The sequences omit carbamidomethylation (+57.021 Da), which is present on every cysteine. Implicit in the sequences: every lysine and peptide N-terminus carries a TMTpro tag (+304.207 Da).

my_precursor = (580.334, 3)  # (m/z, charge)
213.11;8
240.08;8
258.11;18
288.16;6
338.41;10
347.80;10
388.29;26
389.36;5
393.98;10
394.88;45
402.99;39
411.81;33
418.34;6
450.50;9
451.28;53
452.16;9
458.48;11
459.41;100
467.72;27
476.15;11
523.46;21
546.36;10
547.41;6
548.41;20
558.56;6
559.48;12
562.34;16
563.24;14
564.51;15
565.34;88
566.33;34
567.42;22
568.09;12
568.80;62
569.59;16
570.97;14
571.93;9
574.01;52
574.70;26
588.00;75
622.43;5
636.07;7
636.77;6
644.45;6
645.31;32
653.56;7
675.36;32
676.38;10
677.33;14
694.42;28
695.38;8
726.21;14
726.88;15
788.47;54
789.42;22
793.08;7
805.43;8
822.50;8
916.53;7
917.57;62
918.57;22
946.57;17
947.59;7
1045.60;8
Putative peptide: LQELEQENK - 0.99
Mods: only the fixed ones
Share of listed intensity explained: 60%
Backbone bonds with an ion: 8 of 8
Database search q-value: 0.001
Organism: Homo sapiens
Precursor neutral mass: 1737.980 Da
Peak annotations:
213.11;8 (?)
240.08;8 (?)
258.11;18 (?)
288.16;6 (?)
338.41;10 (?)
347.80;10 (y3²⁺)
388.29;26 (?)
389.36;5 (?)
393.98;10 (?)
394.88;45 (b4²⁺)
402.99;39 (?)
411.81;33 (y4²⁺)
418.34;6 (b1)
450.50;9 (?)
451.28;53 (y1)
452.16;9 (y1+i)
458.48;11 (?)
459.41;100 (b5²⁺)
467.72;27 (?)
476.15;11 (y5²⁺)
523.46;21 (b6²⁺)
546.36;10 (b2)
547.41;6 (?)
548.41;20 (?)
558.56;6 (?)
559.48;12 (?)
562.34;16 (?)
563.24;14 (?)
564.51;15 (?)
565.34;88 (y2)
566.33;34 (y2+i)
567.42;22 (?)
568.09;12 (?)
568.80;62 (?)
569.59;16 (?)
570.97;14 (?)
571.93;9 (?)
574.01;52 (?)
574.70;26 (prec-H2O³⁺)
588.00;75 (b7²⁺)
622.43;5 (?)
636.07;7 (b8-H2O²⁺)
636.77;6 (?)
644.45;6 (?)
645.31;32 (b8²⁺)
653.56;7 (?)
675.36;32 (b3)
676.38;10 (?)
677.33;14 (y3-NH3)
694.42;28 (y3)
695.38;8 (y3+i)
726.21;14 (?)
726.88;15 (?)
788.47;54 (b4)
789.42;22 (b4+i)
793.08;7 (?)
805.43;8 (y4-NH3)
822.50;8 (y4)
916.53;7 (?)
917.57;62 (b5)
918.57;22 (b5+i)
946.57;17 (?)
947.59;7 (?)
1045.60;8 (b6)

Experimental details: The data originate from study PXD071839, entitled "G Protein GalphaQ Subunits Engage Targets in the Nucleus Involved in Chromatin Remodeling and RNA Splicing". Species sampled: Homo sapiens. Digestion protease: trypsin. Data were collected with CID fragmentation on Orbitrap Fusion. The fragment scans are low resolution (about ±0.5 m/z).